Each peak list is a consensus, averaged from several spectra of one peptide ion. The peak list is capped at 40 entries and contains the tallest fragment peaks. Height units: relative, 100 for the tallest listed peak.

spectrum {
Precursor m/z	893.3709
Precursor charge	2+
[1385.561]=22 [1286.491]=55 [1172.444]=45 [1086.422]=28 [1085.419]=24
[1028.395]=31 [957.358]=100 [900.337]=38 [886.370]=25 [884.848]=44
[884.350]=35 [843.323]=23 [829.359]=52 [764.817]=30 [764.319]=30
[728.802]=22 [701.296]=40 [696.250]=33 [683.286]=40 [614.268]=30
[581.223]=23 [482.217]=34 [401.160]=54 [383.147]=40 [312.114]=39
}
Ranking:
1. EEAAVNSGAGGFDGDM(ox)SR [0.99]
Modified residues: oxidation on M16; Calculated monoisotopic mass: 1784.7272 Da; Explained intensity: 100%; Residues the ladder does not order: G14-R18
Interpreted peaks: 581.223: y5; 696.250: y6; 843.323: y7; 900.337: y8; 957.358: y9; 1028.395: y10; 1085.419: y11; 1172.444: y12; 1286.491: y13; 1385.561: y14; 728.802: y15^2; 764.319: y16^2; 401.160: b4; 614.268: b6; 701.296: b7; 829.359: b9; 886.370: b10; 312.114: b3-H2O; 383.147: b4-H2O; 482.217: b5-H2O; 683.286: b7-H2O; 884.350: precursor-H2O^2; 884.848: precursor-NH3^2; 764.817: y16^2 iso1; 1086.422: y11 iso1

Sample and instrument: Organism(s): Zea mays. Fragmentation technique: CID.